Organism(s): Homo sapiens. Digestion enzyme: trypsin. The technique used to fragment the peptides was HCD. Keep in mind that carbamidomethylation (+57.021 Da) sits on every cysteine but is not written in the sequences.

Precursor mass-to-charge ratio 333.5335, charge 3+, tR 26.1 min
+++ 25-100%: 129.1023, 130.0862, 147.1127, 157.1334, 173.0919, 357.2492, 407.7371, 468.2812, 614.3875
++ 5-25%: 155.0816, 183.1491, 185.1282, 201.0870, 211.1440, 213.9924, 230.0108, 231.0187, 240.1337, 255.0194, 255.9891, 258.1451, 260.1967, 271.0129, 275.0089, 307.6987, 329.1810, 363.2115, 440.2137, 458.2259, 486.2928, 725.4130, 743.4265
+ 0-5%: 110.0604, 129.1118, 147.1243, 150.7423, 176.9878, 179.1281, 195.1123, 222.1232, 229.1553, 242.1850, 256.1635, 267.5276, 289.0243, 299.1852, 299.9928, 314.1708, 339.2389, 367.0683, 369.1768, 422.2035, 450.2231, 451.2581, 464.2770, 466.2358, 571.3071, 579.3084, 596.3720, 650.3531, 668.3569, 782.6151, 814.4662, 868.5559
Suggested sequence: ALAEKEPLK
Reliability: 99%
Modified residues: none; Calculated monoisotopic mass: 997.5808 Da; Matched intensity: 78%; Cleavages seen: 8 of 8; Protein: Protein FAM181A (FAM181A, Q8N9Y4); Protein's organism: Homo sapiens
Labelled peaks: 147.1127 -> y1, 260.1967 -> y2, 357.2492 -> y3, 179.1281 -> y3(2+), 486.2928 -> y4, 614.3875 -> y5, 307.6987 -> y5(2+), 743.4265 -> y6, 814.4662 -> y7, 407.7371 -> y7(2+), 464.2770 -> y8(2+), 185.1282 -> b2, 256.1635 -> b3, 129.1023 -> y1-H2O, 130.0862 -> y1-NH3, 242.1850 -> y2-H2O, 339.2389 -> y3-H2O, 468.2812 -> y4-H2O, 596.3720 -> y5-H2O, 299.1852 -> y5-NH3(2+), 725.4130 -> y6-H2O, 363.2115 -> y6-H2O(2+), 157.1334 -> a2, 173.0919 -> AE-CO internal, 183.1491 -> PL-CO internal, 201.0870 -> AE internal, 211.1440 -> PL internal, 240.1337 -> EK-H2O internal, 258.1451 -> EK internal, 314.1708 -> LAE internal, 329.1810 -> AEK internal, 458.2259 -> AEKE internal